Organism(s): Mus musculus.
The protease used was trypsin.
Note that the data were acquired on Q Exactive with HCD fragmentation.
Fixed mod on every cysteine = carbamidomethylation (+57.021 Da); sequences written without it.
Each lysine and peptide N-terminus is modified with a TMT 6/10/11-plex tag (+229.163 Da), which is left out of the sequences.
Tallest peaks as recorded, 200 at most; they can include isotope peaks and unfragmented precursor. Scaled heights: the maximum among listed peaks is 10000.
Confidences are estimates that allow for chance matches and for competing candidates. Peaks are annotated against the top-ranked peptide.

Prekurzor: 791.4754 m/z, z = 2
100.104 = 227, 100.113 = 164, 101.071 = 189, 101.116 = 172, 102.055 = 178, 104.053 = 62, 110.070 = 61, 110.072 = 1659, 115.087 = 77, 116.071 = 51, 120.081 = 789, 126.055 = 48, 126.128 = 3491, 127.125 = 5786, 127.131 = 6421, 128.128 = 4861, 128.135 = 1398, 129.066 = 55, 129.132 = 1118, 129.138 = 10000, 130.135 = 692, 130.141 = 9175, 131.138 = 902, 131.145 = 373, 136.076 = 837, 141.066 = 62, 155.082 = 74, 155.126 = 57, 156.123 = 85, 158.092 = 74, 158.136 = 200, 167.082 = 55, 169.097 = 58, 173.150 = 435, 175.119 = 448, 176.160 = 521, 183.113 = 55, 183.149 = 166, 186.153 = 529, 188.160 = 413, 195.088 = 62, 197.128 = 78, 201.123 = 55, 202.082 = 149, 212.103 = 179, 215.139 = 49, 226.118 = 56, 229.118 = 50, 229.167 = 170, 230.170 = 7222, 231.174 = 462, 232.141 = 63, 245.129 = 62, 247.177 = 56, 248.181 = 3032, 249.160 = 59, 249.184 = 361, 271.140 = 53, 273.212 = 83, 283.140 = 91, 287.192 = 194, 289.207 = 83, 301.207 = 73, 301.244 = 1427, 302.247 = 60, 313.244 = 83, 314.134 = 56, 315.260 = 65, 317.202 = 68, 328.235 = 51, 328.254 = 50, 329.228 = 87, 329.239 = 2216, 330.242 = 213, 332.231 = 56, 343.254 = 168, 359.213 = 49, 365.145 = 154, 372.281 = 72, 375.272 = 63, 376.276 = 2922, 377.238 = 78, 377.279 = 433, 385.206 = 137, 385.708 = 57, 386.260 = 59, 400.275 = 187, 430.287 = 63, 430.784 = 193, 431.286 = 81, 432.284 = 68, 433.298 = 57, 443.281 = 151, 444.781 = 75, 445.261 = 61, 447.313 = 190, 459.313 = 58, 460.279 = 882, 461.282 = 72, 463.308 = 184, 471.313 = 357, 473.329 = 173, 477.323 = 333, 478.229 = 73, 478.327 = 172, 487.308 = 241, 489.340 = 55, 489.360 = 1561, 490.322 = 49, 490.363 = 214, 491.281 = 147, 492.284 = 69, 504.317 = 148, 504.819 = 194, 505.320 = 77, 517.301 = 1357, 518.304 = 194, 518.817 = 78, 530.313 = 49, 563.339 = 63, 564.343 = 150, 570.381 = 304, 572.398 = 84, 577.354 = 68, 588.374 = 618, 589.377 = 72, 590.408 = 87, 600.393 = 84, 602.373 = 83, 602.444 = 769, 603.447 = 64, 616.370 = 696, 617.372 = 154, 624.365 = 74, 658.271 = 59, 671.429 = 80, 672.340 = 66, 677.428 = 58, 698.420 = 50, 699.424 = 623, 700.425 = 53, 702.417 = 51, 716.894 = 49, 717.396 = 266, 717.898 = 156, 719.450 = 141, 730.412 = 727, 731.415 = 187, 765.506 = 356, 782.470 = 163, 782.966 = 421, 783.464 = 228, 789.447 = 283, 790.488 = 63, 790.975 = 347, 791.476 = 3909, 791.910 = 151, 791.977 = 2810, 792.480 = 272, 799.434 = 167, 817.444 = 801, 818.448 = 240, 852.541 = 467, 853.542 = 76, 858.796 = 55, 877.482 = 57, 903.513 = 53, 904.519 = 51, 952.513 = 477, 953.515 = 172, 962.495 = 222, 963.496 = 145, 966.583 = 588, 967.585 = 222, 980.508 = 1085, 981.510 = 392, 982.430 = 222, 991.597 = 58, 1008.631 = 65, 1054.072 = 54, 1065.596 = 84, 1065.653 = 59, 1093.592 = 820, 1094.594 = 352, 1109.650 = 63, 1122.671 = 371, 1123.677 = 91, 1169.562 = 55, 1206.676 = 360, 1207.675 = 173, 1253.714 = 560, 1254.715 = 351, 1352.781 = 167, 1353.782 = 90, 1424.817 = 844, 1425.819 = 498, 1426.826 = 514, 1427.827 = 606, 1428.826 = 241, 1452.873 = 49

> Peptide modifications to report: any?
No modification to report.

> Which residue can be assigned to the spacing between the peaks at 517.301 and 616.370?
Gap 99.069: valine (V), residue mass 99.068.

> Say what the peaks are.
mz,ion
376.276,y1 +K
489.360,y2 +L
602.444,y3 +I
765.506,y4 +Y
852.541,y5 +S
966.583,y6 +N
1065.653,y7 +V
1122.671,y8 +G
1253.714,y9 +M
329.239,b1 +V
460.279,b2 +M
517.301,b3 +G
616.370,b4 +V
730.412,b5 +N
817.444,b6 +S
980.508,b7 +Y
1093.592,b8 +I
1206.676,b9 +L
799.434,b6-H2O
962.495,b7-H2O
301.244,a1
432.284,a2
588.374,a4
702.417,a5
789.447,a6
952.513,a7
1065.596,a8
782.470,p-H2O²⁺
782.966,p-NH3²⁺
791.476,p²⁺
202.082,int. NS
271.140,int. GVN
365.145,int. NSY
478.229,int. NSYI
104.053,imm M
136.076,imm Y
230.170,cleaved tag
126.128,reporter
127.125,reporter
127.131,reporter
128.128,reporter
128.135,reporter
129.132,reporter
129.138,reporter
130.135,reporter
130.141,reporter
131.138,reporter
131.145,reporter
231.174,cleaved tag+i
302.247,a1+i
330.242,b1+i
377.279,y1+i
461.282,b2+i
490.363,y2+i
518.304,b3+i
589.377,a4+i
603.447,y3+i
617.372,b4+i
731.415,b5+i
783.464,p-NH3²⁺+i
791.977,p²⁺+i
792.480,p²⁺+2i
818.448,b6+i
853.542,y5+i
953.515,a7+i
963.496,b7-H2O+i
967.585,y6+i
981.510,b7+i
1094.594,b8+i
1123.677,y8+i
1207.675,b9+i
1254.715,y9+i

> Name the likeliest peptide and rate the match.
VMGVNSYILK [99%]

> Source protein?
Ubiquinol-cytochrome c reductase complex assembly factor 1 (Uqcc1, Q9CWU6), residues 185 to 194.